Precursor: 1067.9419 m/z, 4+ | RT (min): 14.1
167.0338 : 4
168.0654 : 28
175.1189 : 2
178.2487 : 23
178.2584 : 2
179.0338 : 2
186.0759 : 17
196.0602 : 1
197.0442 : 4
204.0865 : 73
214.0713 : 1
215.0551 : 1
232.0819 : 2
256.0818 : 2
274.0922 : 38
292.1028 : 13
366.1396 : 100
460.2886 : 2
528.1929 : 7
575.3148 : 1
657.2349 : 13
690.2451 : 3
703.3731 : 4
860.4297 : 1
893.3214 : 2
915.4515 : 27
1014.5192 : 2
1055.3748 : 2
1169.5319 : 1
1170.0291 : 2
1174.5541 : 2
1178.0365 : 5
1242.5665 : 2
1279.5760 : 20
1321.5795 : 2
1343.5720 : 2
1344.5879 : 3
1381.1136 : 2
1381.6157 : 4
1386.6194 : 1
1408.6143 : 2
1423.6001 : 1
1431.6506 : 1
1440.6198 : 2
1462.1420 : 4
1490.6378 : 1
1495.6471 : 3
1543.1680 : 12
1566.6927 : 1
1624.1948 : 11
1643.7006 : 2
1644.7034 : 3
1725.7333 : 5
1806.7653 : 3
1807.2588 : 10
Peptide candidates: {"GLTFQQN[Glycan:HexNAc4Hex5NeuAc1]ASSM[Oxidation]C[Carbamidomethyl]VPDQDTAIR": "90%"}
Monoisotopic mass: 4267.7401 Da; Share of listed intensity explained: 82%; Neutral mass: 4267.738 Da
Assigned peaks:
167.0338 : 4 [?]
168.0654 : 28 [HexNAc-2H2O]
175.1189 : 2 [y_1]
178.2487 : 23 [?]
178.2584 : 2 [?]
179.0338 : 2 [?]
186.0759 : 17 [HexNAc-H2O]
196.0602 : 1 [?]
197.0442 : 4 [?]
204.0865 : 73 [HexNAc]
214.0713 : 1 [?]
215.0551 : 1 [?]
232.0819 : 2 [?]
256.0818 : 2 [?]
274.0922 : 38 [NeuAc-H2O]
292.1028 : 13 [NeuAc]
366.1396 : 100 [HexHexNAc]
460.2886 : 2 [y_4]
528.1929 : 7 [Hex2HexNAc]
575.3148 : 1 [y_5]
657.2349 : 13 [HexHexNAcNeuAc]
690.2451 : 3 [?]
703.3731 : 4 [y_6]
860.4297 : 1 [b_8]
893.3214 : 2 [?]
915.4515 : 27 [y_8]
1014.5192 : 2 [y_9]
1055.3748 : 2 [?]
1169.5319 : 1 [?]
1170.0291 : 2 [?]
1174.5541 : 2 [y_10]
1178.0365 : 5 [Y0^2]
1242.5665 : 2 [?]
1279.5760 : 20 [Y1^2]
1321.5795 : 2 [y_11]
1343.5720 : 2 [?]
1344.5879 : 3 [?]
1381.1136 : 2 [Y2^2]
1381.6157 : 4 [Y2^2 M+1]
1386.6194 : 1 [?]
1408.6143 : 2 [y_12]
1423.6001 : 1 [b_13-NH3]
1431.6506 : 1 [y_13-CH4SO]
1440.6198 : 2 [b_13]
1462.1420 : 4 [Y3^2]
1490.6378 : 1 [?]
1495.6471 : 3 [y_13]
1543.1680 : 12 [Y4^2]
1566.6927 : 1 [y_14]
1624.1948 : 11 [Y5^2]
1643.7006 : 2 [?]
1644.7034 : 3 [?]
1725.7333 : 5 [?]
1806.7653 : 3 [?]
1807.2588 : 10 [?]

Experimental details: Sample organism: Homo sapiens. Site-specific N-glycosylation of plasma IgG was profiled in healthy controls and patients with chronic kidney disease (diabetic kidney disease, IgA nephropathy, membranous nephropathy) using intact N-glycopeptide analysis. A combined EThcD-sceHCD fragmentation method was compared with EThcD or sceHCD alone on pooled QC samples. Experimental condition: material: blood plasma IgG; clinical group: healthy control. Enzyme used for proteolysis: trypsin. Fragmentation was carried out by HCD, with Orbitrap Fusion Lumos as the instrument.